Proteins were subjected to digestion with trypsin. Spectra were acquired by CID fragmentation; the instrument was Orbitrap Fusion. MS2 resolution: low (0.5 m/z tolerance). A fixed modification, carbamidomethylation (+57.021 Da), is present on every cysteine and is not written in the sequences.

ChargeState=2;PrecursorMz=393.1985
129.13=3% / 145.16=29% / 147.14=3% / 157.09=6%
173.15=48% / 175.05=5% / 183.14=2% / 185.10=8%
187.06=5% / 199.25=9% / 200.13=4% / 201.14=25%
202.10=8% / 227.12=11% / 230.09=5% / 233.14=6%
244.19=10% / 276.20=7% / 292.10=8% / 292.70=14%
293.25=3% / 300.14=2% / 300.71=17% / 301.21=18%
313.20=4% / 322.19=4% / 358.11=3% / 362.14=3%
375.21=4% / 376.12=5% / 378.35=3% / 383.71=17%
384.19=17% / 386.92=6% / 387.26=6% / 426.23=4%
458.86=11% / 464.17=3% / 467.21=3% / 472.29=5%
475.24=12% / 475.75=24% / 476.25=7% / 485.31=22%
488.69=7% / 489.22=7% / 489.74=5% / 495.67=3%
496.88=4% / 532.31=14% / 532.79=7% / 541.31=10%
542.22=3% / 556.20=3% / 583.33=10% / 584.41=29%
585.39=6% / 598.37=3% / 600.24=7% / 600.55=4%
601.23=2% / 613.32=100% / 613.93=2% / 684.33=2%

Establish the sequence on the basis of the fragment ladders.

For the precursor at m/z 393.1985 in charge state 2+, the neutral mass is 784.382 Da.

Start at 19.018 (water plus a proton) and follow the y series from the C-terminus:
y2 322.19: +303.17 = tentatively F + R, or M(+15.99) + R, order unknown
y3 485.31: +163.12 = Y
y? 613.32: +128.01 = tentatively K/Q, or A + G, order unknown
y? 684.33: +71.01 = A
From the end of the y ladder to the whole peptide (MH+): 101.06 = T

b series, read from the N-terminus, starting from a proton (1.007):
b2 173.15: +172.14 = tentatively A + T, or D + G, order unknown
b3 230.09: +56.94 = G
b4 301.21: +71.12 = A
b5 464.17: +162.96 = Y
The gap from the last b ion to the whole peptide (MH+, less water) is 303.21, which corresponds to tentatively F + R, or M(+15.99) + R, order unknown

Together the steps give TAGAY<gap 303.17>, with each open stretch written as its mass.

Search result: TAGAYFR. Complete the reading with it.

The gap of 303.17 is FR, calculated 303.170.
Whole peptide: calculated 784.387 Da, measured 784.382.

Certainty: confident, 99%
Fragment ions: y2 at 322.19 | y3 at 485.31 | y5 at 613.32 | y6 at 684.33 | b2 at 173.15 | b3 at 230.09 | b4 at 301.21 | b5 at 464.17 | a2 at 145.16 | a6 at 583.33 | p-H2O^2 at 384.19